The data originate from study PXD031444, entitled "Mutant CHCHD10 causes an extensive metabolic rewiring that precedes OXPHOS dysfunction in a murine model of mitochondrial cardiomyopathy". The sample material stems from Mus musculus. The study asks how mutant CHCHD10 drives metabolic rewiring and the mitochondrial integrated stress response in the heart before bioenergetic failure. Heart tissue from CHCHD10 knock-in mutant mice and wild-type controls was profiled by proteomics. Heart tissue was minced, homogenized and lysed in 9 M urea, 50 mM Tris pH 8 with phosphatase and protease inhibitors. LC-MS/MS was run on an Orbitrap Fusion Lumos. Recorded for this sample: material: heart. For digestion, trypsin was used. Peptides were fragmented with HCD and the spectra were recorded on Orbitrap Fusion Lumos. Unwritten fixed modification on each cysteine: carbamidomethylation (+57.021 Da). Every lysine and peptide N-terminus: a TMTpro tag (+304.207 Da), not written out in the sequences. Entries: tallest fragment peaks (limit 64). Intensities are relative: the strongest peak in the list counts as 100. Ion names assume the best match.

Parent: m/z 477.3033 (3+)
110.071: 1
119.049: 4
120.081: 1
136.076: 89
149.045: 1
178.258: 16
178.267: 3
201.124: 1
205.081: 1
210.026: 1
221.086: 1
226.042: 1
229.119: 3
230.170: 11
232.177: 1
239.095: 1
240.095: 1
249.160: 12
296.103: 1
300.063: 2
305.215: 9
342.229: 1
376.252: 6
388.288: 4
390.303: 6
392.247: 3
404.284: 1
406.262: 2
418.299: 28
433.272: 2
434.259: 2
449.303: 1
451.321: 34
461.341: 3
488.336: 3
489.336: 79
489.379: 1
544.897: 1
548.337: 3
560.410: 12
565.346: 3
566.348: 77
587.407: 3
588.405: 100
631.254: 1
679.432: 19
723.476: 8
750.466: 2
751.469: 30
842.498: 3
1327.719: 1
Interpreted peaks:
451.32	y1
566.35	y2
679.43	y3
842.50	y4
418.30	b1
489.34	b2
588.41	b3
751.47	b4
548.34	y2-H2O
390.30	a1
461.34	a2
560.41	a3
723.48	a4
201.12	internal-ID-CO
229.12	internal-ID
136.08	immonium Y
305.22	whole tag
Best hit: LAVYIDK, probability 0.99
Precursor error: +3.0 ppm; Intensity explained: 83%; Backbone bonds with an ion: 6 of 6; Species: Mus musculus